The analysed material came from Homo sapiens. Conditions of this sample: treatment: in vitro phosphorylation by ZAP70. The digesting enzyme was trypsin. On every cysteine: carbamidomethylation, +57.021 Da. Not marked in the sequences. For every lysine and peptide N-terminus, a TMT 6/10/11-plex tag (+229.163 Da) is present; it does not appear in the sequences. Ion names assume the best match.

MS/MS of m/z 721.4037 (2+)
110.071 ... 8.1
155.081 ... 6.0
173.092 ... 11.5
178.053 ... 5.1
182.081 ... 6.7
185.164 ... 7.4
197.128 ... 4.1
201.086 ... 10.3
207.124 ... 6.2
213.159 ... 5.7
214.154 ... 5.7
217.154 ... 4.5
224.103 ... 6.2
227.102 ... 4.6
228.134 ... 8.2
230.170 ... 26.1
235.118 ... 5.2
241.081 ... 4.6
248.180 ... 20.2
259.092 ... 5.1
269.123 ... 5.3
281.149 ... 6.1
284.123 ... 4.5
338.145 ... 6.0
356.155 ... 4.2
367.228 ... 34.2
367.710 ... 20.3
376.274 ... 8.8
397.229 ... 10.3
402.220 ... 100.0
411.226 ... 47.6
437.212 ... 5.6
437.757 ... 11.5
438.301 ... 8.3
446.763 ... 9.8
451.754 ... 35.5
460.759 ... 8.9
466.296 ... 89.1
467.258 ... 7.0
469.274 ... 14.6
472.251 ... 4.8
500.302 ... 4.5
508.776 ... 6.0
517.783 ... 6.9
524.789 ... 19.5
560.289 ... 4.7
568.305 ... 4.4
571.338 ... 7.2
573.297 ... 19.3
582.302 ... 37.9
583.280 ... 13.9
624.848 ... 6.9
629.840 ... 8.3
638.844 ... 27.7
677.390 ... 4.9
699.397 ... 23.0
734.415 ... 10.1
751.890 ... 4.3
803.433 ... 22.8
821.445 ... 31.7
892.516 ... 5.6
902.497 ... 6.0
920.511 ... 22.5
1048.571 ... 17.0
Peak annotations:
* 182.081 = y1+
* 281.149 = y2+
* 367.228 = b1+
* 466.296 = b2+
* 677.390 = b5+
* 734.415 = b6+
* 367.710 = b6++
* 821.445 = b7+
* 411.226 = b7++
* 920.511 = b8+
* 460.759 = b8++
* 1048.571 = b9+
* 524.789 = b9++
* 803.433 = b7-H2O+
* 402.220 = b7-H2O++
* 902.497 = b8-H2O+
* 451.754 = b8-H2O++
* 438.301 = a2+
* 892.516 = a8+
* 155.081 = int PG
* 185.164 = int IV-CO
* 197.128 = int VP
* 213.159 = int IV
* 228.134 = int VQ
* 269.123 = int PGGG
* 356.155 = int PGGGS
* 110.071 = Imm-H
* 230.170 = whole tag
Rank 1: HVPGGGSVQIVY, probability 0.99
Modified residues: only the fixed ones
Chemical formula: C63[13C]4H105N16[15N]O18
Explained intensity: 62%
Bond coverage: 9 of 11
Organism: Homo sapiens
Termini: one end was not made by the enzyme
Order not shown by the fragments: P3-G5